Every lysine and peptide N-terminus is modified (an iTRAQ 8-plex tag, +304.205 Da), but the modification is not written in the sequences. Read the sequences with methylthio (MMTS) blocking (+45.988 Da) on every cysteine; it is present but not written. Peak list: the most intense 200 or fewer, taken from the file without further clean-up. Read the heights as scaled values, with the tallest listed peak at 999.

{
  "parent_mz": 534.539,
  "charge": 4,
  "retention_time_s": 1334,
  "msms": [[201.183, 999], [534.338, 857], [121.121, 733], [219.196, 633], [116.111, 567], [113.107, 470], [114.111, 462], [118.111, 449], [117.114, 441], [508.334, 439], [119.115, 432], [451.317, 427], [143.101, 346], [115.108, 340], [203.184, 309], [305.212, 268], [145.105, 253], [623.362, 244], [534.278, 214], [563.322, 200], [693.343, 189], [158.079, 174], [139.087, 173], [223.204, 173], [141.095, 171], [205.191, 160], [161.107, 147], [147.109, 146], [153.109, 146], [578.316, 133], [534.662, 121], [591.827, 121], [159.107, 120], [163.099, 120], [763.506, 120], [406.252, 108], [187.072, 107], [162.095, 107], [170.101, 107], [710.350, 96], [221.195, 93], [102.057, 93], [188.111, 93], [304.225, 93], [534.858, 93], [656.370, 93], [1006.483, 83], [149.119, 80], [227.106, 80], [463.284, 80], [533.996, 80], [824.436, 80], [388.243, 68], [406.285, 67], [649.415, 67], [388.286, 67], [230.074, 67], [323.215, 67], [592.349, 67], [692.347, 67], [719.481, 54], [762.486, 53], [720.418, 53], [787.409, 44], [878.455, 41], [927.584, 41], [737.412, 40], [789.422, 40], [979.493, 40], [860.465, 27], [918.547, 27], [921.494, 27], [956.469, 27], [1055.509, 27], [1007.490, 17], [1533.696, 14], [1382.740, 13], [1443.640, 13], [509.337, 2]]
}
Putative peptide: TGDDKGESNDGK [0.99]
PTMs: only the fixed ones
Chemical formula: C67[13C]21H147N24[15N]3O33
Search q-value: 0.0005
Taxon: Homo sapiens
Residues the ladder does not order: none
Annotated peaks:
m/z 113.11: reporter ion
m/z 114.11: reporter ion
m/z 115.11: reporter ion
m/z 116.11: reporter ion
m/z 117.11: reporter ion
m/z 118.11: reporter ion
m/z 119.12: reporter ion
m/z 121.12: reporter ion
m/z 305.21: tag ion
m/z 406.25: b(1)
m/z 451.32: y(1)
m/z 463.28: b(2)
m/z 508.33: y(2)
m/z 509.34: y(2) iso1
m/z 563.32: b(5)²⁺
m/z 578.32: b(3)
m/z 591.83: b(6)²⁺
m/z 623.36: y(3)
m/z 693.34: b(4)
m/z 737.41: y(4)
m/z 824.44: y(5)

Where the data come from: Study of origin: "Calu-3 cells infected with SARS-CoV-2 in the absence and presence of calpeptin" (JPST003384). Species of origin: Homo sapiens. Sample conditions: strain: Calu-3; material: cells. Cleavage enzyme: trypsin. Spectrometer: TripleTOF 5600.